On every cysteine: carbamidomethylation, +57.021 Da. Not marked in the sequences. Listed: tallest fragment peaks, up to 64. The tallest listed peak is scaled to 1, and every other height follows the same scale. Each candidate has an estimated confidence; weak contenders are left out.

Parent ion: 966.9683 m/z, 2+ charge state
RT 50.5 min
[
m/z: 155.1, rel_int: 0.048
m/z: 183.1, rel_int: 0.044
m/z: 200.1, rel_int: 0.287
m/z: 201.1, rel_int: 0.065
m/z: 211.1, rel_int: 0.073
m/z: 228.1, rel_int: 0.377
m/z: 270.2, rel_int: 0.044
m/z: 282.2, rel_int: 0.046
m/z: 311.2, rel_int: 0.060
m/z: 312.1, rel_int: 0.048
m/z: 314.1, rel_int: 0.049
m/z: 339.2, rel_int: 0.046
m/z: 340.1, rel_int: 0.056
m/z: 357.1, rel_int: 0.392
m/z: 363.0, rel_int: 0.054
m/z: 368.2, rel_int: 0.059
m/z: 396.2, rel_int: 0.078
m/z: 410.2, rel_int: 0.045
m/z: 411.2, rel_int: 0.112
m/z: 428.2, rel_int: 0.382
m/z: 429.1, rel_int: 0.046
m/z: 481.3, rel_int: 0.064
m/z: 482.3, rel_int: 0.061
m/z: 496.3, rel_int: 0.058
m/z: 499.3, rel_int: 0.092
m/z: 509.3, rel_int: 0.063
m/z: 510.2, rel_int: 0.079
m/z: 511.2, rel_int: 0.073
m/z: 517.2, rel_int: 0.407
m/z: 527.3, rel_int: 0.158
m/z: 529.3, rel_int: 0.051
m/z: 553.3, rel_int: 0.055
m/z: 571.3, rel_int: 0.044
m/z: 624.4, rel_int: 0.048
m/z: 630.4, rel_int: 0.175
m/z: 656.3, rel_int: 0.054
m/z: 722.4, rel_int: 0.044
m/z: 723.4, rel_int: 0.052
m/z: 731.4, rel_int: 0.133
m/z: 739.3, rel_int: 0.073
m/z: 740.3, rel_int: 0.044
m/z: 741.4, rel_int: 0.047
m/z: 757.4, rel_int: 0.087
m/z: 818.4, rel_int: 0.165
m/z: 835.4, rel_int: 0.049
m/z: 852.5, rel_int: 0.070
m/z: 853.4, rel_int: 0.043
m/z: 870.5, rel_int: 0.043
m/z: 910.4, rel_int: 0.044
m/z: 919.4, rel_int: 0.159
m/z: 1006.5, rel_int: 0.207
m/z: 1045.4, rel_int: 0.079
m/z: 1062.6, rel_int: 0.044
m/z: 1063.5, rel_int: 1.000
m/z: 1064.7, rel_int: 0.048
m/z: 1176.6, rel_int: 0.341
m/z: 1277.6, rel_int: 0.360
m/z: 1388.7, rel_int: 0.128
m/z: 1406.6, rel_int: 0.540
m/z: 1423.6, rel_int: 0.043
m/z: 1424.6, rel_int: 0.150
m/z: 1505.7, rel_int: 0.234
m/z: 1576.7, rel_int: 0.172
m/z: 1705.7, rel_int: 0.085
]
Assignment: NLEAVETLGSTSTICSDK(+8) [99%]
Chemical formula: C72[13C]6H133N19[15N]2O33S
Calculated mass: 1931.9237 Da
Share of listed intensity explained: 81%
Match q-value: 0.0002
Order not fixed by the main ion series: N1-L2, E3-A4, C15-S16
Fragment annotation:
y1: 155.1
y2: 270.2
y4: 517.2
y5: 630.4
y6: 731.4
y7: 818.4
y8: 919.4
y9: 1006.5
y10: 1063.5
y11: 1176.6
y12: 1277.6
y13: 1406.6
y14: 1505.7
y16: 1705.7
b2: 228.1
b4: 428.2
b5: 527.3
b6: 656.3
b7: 757.4
b8: 870.5
y10-18: 1045.4
b2-17: 211.1
b4-18: 410.2
b4-17: 411.2
b5-18: 509.3
b5-17: 510.2
b7-18: 739.3
b8-18: 852.5
b9-17: 910.4
a2: 200.1
a5: 499.3
y3 or b3: 357.1
y13-18 or a14: 1388.7
y15 or b15: 1576.7
b4 isotope: 429.1

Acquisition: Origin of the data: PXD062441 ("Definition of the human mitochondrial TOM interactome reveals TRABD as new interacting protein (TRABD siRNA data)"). The specimen is from Homo sapiens. Sample conditions: strain: HEK293 Flp-In T-REx; material: whole cell lysate; medium: SILAC DMEM high glucose with 10% dialyzed FBS; time: 72 h after siRNA transfection; silac mix: TRABD siRNA versus non-targeting siRNA. Proteins were subjected to digestion with trypsin. How were the spectra acquired? On Orbitrap Ascend, using HCD. The fragment scans are low resolution (about ±0.5 m/z).